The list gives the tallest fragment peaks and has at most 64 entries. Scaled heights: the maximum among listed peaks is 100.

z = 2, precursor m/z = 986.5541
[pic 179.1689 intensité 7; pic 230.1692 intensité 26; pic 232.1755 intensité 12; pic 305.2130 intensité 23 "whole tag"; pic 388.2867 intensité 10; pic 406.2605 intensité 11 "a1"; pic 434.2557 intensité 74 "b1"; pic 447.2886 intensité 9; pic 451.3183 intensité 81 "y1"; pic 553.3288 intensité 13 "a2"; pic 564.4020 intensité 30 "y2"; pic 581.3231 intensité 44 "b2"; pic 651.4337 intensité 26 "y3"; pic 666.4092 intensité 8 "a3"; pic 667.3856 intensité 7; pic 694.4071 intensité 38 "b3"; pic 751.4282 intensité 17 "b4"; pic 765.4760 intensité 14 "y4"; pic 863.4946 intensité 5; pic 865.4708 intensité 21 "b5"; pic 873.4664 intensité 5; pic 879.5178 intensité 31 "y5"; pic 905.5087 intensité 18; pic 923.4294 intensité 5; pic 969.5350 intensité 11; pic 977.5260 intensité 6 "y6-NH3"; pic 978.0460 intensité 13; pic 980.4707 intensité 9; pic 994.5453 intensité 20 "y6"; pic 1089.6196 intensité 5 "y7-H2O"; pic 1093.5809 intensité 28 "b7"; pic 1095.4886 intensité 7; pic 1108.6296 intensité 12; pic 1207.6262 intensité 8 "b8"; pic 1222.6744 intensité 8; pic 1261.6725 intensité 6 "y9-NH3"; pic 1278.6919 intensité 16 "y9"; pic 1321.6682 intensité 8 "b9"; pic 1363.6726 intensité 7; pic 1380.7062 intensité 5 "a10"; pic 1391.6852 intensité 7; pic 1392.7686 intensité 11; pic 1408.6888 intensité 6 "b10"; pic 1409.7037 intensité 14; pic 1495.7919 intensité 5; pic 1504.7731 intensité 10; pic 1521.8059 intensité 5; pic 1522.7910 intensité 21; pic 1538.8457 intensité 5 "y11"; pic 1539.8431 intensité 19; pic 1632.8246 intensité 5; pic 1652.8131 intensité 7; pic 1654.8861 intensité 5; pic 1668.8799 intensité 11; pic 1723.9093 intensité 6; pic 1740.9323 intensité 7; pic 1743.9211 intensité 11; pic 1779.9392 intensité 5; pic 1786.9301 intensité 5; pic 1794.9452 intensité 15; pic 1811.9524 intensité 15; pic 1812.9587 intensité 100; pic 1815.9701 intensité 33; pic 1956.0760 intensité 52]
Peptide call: (+304.21)-EFLGNLDNNSLK(+304.21)
Probability: 0.99
Modified residues: a TMTpro tag on the N-terminus and a TMTpro tag on K12 | Elemental formula: C75[13C]14H144N18[15N]4O27 | Calculated mass: 1971.0922 Da | Mass error: +0.7 ppm | Share of listed intensity explained: 50% | Source protein: Lactadherin (Mfge8, P21956) | Residues: 259-270 | Species: Mus musculus

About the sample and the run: Organism: Mus musculus. The sample: strain: C57BL/6J; genotype: wild type; mixed in run: ages 6, 15, 24 and 30 months. Proteins were proteolysed with trypsin. Spectra were acquired on Orbitrap Fusion Lumos.